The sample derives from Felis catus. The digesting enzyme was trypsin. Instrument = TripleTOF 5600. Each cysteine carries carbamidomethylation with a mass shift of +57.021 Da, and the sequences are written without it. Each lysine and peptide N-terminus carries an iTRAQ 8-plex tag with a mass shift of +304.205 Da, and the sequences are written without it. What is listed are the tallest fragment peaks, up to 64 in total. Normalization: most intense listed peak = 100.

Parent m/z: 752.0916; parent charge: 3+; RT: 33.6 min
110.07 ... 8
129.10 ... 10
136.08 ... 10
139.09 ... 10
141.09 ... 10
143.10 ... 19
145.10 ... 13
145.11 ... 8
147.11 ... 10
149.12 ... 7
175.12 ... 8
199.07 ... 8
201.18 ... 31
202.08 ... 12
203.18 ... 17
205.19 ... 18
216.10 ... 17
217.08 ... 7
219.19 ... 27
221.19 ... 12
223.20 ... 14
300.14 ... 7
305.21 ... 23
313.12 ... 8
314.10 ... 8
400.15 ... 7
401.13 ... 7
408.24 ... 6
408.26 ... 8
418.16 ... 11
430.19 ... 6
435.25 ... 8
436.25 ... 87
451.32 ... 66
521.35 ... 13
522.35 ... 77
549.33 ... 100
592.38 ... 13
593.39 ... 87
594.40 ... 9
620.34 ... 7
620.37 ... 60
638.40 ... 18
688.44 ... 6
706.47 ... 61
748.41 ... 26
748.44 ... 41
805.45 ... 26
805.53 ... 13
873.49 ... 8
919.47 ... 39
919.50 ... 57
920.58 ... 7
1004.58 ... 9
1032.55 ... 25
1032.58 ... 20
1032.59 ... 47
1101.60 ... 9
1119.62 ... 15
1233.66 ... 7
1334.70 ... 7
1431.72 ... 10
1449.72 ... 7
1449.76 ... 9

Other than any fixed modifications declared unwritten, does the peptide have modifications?
No, there is none to report.

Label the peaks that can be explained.
  549.33 b2
  436.25 b1
  593.39 y3
  522.35 y2
  451.32 y1
  706.47 y4
  620.37 b3
  919.50 b6
  748.44 b4
  805.45 b5
  305.21 tag ion
  1032.58 b7
  1119.62 b8
  521.35 a2
  805.53 y5
  592.38 a3
  202.08 internal-SN
  1431.72 b11-H2O
  1004.58 y7-NH3
  1101.60 b8-H2O
  408.26 a1
  199.07 internal-TD-H2O
  217.08 internal-TD
  1449.72 b11
  920.58 y6
  1334.70 b10
  1233.66 b9
  430.19 internal-NTDV

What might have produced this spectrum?
MIAQGNLSNTDVLAAK
Match confidence: very strong, 99%